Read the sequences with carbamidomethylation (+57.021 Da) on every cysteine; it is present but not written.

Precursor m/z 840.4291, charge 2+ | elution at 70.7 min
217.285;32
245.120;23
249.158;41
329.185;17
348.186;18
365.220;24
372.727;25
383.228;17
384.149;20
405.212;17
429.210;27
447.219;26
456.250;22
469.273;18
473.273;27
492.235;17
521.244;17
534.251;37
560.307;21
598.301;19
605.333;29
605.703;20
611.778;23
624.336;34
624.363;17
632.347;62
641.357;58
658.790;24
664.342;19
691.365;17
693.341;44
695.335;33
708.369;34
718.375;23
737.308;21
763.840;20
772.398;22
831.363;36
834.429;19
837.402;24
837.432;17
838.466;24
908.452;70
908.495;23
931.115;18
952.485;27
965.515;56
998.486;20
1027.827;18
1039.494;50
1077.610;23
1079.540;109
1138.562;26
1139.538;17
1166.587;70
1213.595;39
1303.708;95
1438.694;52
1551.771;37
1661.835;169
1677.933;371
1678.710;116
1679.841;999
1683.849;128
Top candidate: EKGNLVMAEIFGESR [probable, 85%]
Formula: C72H118N20O24S
Calculated mass: 1678.8349 Da
Precursor mass error: +5.2 ppm
Matched intensity: 38%
Cleavages seen: 6 of 14
From protein: Tetratricopeptide repeat protein (SAMN05444388_109159, A0A1M5S7X6)
Residues: 505-519
Peak assignments:
245.120 → y2-NH3
429.210 → b4
624.336 → b6-NH3
641.357 → b6
708.369 → y6
772.398 → b7
837.402 → y7
908.452 → y8
1039.494 → y9
1138.562 → y10
1679.841 → precursor

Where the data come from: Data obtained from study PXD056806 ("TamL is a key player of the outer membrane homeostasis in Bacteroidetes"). The biological material was derived from Flavobacterium johnsoniae. Sample conditions: medium: CYE medium. Proteins were cut into peptides with trypsin. Source instrument: timsTOF Pro.